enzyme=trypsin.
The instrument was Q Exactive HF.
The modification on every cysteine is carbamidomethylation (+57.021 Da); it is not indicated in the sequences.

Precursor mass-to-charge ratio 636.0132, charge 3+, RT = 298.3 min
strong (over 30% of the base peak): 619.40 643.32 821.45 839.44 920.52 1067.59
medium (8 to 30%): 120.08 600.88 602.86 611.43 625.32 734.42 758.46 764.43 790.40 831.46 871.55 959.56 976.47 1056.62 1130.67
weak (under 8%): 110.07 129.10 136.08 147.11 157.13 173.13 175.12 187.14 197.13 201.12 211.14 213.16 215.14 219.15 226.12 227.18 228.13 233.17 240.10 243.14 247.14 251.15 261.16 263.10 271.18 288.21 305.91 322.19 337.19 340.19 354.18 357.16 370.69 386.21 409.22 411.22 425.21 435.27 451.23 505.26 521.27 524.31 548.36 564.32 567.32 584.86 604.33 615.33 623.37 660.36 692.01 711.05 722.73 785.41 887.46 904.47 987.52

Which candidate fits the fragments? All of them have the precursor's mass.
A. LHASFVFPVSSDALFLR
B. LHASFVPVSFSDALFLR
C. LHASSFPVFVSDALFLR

Choice C (LHASSFPVFVSDALFLR). Number of matched b and y ions: 11 for A, 11 for B and 16 for C.

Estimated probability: 99%
Peak labels:
ion	m/z
y7	821.45
y9	1067.59
b6	643.32
b8	839.44
y5	619.40
y8	920.52
y6	734.42
b6-H2O	625.32
immonium F	120.08
y4	548.36
a6	615.33
y3	435.27
y1	175.12
y7++	411.22
b7++	370.69
b4	409.22
y2	288.21
b3	322.19
b2	251.15
internal-LF-CO	233.17
internal-LF	261.16
internal-PV	197.13
y2-NH3	271.18
immonium H	110.07
internal-VF-CO	219.15
internal-VF	247.14